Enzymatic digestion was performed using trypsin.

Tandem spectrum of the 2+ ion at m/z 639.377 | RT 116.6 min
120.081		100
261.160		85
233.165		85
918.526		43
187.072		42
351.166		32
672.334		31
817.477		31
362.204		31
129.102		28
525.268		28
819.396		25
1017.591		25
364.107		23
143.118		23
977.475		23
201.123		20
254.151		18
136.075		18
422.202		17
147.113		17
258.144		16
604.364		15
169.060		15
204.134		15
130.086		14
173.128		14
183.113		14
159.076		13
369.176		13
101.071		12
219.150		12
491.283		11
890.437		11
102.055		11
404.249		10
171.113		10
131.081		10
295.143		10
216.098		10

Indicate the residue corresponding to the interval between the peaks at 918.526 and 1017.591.
The residue matching the gap of 99.065 is valine (V), residue mass 99.068.

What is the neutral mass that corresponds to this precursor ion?
1276.739 Da, i.e. (m/z − 1.00728) × 2.

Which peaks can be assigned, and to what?
y1 at 147.11; y2 at 204.13; y4 at 404.25; y5 at 491.28; y6 at 604.36; y9 at 817.48; y10 at 918.53; y11 at 1017.59; b2 at 261.16; y1-18 at 129.10; y1-17 at 130.09; a2 at 233.17; internal TG-28 at 131.08; internal LG-28 at 143.12; internal TG at 159.08; internal LG at 171.11; internal VT-28 at 173.13; internal VT-18 at 183.11; internal VT at 201.12; internal TGG at 216.10; internal VTG at 258.14; immonium F at 120.08

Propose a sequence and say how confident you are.
IFVTGGVLSSLGK
Estimated confidence: 0.99

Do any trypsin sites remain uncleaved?
Missed sites: 0.

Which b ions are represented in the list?
b2.

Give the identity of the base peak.
m/z 120.081 = immonium F; the immonium ion of phenylalanine.

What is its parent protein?
CTP synthase (pyrG, O25116, Helicobacter pylori), residues 7 to 19.